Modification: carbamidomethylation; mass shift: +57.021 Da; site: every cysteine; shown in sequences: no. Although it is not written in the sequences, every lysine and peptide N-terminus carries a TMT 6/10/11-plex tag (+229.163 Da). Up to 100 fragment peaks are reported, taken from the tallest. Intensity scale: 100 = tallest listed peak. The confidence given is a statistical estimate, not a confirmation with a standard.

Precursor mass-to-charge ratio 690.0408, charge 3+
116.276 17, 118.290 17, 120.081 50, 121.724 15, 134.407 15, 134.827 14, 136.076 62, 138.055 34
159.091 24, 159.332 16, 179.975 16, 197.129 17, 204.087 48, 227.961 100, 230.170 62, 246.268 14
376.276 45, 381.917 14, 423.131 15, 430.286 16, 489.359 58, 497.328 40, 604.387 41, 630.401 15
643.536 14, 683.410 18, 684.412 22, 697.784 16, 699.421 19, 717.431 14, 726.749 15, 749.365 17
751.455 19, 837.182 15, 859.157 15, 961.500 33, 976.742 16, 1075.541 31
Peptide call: GPLWYDNIEFDLK
Assignment confidence: 99%
Could also be: none close
Formula: C93[13C]8H148N18[15N]2O26
Precursor error: -3.7 ppm
Bonds covered: 8 of 12
From protein: RE68558p (CT7856, Q9V4B8)
Measured neutral mass: 2067.101 Da
Fragment ions: 120.081 [immonium F], 136.076 [immonium Y], 159.091 [immonium W], 230.170 [cleaved tag], 376.276 [y1], 489.359 [y2], 497.328 [b3], 604.387 [y3], 683.410 [b4], 751.455 [y4], 961.500 [b6], 1075.541 [b7]

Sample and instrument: Species: Drosophila melanogaster. The study asks how the Cul4-DDB1 substrate receptor BRWD3 controls H3K4 methylation in Drosophila. Anti-HA immunoprecipitates from embryos expressing BRWD3-HA and from Oregon-R control embryos (three biological replicates each) were TMT-labelled, pooled and analysed together to find BRWD3 interactors. The peptides result from digestion with trypsin. Data were collected with HCD fragmentation on Orbitrap Fusion.